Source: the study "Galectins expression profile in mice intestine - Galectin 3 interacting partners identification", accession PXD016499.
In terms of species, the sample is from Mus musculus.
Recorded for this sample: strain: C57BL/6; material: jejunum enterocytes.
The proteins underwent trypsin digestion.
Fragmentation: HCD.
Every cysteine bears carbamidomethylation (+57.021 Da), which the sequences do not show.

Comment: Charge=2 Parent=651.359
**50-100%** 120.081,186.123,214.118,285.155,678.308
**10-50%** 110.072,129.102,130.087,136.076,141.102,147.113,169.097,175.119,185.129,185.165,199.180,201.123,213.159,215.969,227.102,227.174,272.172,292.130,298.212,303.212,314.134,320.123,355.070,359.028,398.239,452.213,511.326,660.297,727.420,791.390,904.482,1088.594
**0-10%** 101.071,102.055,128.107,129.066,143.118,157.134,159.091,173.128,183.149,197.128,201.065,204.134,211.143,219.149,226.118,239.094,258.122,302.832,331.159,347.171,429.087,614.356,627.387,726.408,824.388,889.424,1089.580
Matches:
- NVAILIPESW(+31.99)K, strong
Modified residues: dioxidation on W10 | Elemental formula: C60H96N14O18 | Monoisotopic mass: 1300.7027 Da | Backbone bonds with an ion: 7 of 10 | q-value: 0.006 | Organism: Mus musculus | Neutral mass: 1300.703 Da | Order taken from the database: N1-V2, P7-E8, S9-W10
Explained peaks: 186.123 [a2]; 214.118 [b2]; 285.155 [b3]; 678.308 [y5]; 129.102 [y1-H2O]; 147.113 [y1]; 398.239 [b4]; 298.212 [int(AIL)]; 660.297 [y5-H2O]; 314.134 [int(PES)]; 1088.594 [y9]; 791.390 [y6]; 227.174 [int(IL)]; 452.213 [y3]; 227.102 [int(PE)]; 511.326 [b5]; 130.087 [y1-NH3]; 185.129 [int(AI)]; 904.482 [y7]; 199.180 [int(IL-CO)]; 347.171 [y2-H2O]; 102.055 [imm(E)]; 159.091 [imm(W)]; 157.134 [int(AI-CO)]; 183.149 [int(IP-CO)]; 211.143 [int(IP)]